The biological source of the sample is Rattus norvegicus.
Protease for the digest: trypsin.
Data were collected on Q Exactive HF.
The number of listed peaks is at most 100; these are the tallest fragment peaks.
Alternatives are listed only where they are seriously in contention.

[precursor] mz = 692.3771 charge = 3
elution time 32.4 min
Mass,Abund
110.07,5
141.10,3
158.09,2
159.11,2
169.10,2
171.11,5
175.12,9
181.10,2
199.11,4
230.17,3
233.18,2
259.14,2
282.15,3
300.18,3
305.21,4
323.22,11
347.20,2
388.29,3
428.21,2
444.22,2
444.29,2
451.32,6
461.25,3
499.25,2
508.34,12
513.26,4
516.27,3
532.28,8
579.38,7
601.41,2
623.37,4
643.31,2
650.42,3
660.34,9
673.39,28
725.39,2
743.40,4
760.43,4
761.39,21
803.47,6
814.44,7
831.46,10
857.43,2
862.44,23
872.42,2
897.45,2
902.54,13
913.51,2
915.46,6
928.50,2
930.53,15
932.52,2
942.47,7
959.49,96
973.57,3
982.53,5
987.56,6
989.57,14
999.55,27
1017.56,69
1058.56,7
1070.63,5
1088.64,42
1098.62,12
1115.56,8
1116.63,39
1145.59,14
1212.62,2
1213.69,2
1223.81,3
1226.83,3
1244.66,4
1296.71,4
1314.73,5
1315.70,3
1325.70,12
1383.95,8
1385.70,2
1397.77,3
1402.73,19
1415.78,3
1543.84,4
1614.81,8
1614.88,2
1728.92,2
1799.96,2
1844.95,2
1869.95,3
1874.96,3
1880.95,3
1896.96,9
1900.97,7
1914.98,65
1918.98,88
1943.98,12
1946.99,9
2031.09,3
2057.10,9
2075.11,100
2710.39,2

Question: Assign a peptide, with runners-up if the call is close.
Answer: (+304.21)-RPDSAVSVPTTQANATR
Assignment confidence: very strong, 99%

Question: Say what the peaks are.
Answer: {"175.12": "y_1", "347.20": "y_3", "461.25": "y_4", "532.28": "y_5", "660.34": "y_6", "761.39": "y_7", "862.44": "y_8", "959.49": "y_9", "1058.56": "y_10", "1145.59": "y_11", "1244.66": "y_12", "1315.70": "y_13", "1402.73": "y_14", "1614.81": "y_16", "673.39": "b_3", "760.43": "b_4", "831.46": "b_5", "930.53": "b_6", "1017.56": "b_7", "1116.63": "b_8", "1213.69": "b_9", "1314.73": "b_10", "1415.78": "b_11", "1543.84": "b_12", "1614.88": "b_13", "1728.92": "b_14", "1799.96": "b_15", "158.09": "y_1-NH3", "259.14": "y_2-NH3", "444.22": "y_4-NH3", "643.31": "y_6-NH3", "942.47": "y_9-NH3", "1385.70": "y_14-NH3", "743.40": "b_4-NH3", "814.44": "b_5-NH3", "913.51": "b_6-NH3", "999.55": "b_7-H2O", "1098.62": "b_8-H2O", "1296.71": "b_10-H2O", "1397.77": "b_11-H2O", "803.47": "a_5", "902.54": "a_6", "989.57": "a_7", "1088.64": "a_8", "2075.11": "precursor", "171.11": "int. AV", "181.10": "int. PT-H2O", "199.11": "int. PT", "428.21": "int. PTTQ", "499.25": "int. PTTQA", "305.21": "intact tag"}

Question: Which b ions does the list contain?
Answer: b3, b4, b5, b6, b7, b8, b9, b10, b11, b12, b13, b14 and b15.